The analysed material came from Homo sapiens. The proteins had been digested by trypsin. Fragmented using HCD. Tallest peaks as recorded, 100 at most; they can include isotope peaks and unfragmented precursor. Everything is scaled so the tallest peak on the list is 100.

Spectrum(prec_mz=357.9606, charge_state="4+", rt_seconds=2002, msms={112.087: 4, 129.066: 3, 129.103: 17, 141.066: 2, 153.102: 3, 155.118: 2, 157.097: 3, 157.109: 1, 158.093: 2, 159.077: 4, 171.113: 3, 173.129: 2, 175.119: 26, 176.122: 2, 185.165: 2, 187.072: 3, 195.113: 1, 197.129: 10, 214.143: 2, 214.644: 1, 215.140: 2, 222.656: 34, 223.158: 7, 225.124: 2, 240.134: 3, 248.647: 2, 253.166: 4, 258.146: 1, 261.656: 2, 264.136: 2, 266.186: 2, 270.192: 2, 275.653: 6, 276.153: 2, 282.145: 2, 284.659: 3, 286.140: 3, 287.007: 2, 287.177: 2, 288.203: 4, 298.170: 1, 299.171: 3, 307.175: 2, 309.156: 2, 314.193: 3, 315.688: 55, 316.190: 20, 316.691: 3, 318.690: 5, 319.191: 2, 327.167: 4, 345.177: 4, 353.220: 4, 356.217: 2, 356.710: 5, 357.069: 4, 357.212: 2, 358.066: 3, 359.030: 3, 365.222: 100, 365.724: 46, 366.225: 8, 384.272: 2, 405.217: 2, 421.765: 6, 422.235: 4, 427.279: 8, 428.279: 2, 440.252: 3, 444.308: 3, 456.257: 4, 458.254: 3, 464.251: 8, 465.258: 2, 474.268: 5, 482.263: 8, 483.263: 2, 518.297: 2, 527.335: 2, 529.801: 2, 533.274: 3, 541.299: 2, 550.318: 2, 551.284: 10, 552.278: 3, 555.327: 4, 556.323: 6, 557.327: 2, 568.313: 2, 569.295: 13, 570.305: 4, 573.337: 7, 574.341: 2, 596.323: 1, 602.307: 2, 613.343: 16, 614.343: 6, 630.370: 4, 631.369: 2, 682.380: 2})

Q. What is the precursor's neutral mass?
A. Multiplying (m/z − 1.00728) by 4 gives a neutral mass of 1427.813 Da.

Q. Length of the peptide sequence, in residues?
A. The peptide has 12 residues.

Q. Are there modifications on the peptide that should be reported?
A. No, nothing to report.

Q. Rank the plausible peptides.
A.
1) EIKESIVGEIRR | 0.99

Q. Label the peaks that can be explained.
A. 112.087 immonium R-NH3, 129.103 int(VG-CO), 157.097 int(VG), 157.109 y1-H2O, 158.093 y1-NH3, 159.077 int(GE-CO), 175.119 y1, 176.122 y1 13C, 187.072 int(GE), 214.143 y3-NH3(2+), 215.140 a2, 222.656 y3(2+), 223.158 y3(2+) 13C, 225.124 b2-H2O, 240.134 int(KE-H2O), 258.146 int(KE), 270.192 int(IR), 286.140 int(VGE), 287.177 y4(2+), 307.175 y5-NH3(2+), 314.193 y2-NH3, 315.688 y5(2+), 316.190 y5(2+) 13C, 316.691 y5(2+) 13C2, 327.167 int(KES-H2O), 345.177 int(KES), 353.220 b3-H2O, 356.217 y6-H2O(2+), 357.212 int(SIVG), 365.222 y6(2+), 365.724 y6(2+) 13C, 366.225 y6(2+) 13C2, 421.765 y7(2+), 427.279 y3-NH3, 428.279 y3-NH3 13C, 444.308 y3, 456.257 int(GEIR), 482.263 b4-H2O, 483.263 b4-H2O 13C, 529.801 y9(2+), 541.299 b10-NH3(2+), 556.323 y4-NH3, 557.327 y4-NH3 13C, 569.295 b5-H2O, 613.343 y5-NH3, 614.343 y5-NH3 13C, 630.370 y5, 631.369 y5 13C, 682.380 b6-H2O

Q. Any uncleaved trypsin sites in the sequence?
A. Cleavage was missed after K3 and R11, for a total of 2.

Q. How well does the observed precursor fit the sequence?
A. The error is +2.6 ppm, given a calculated m/z of 357.9597.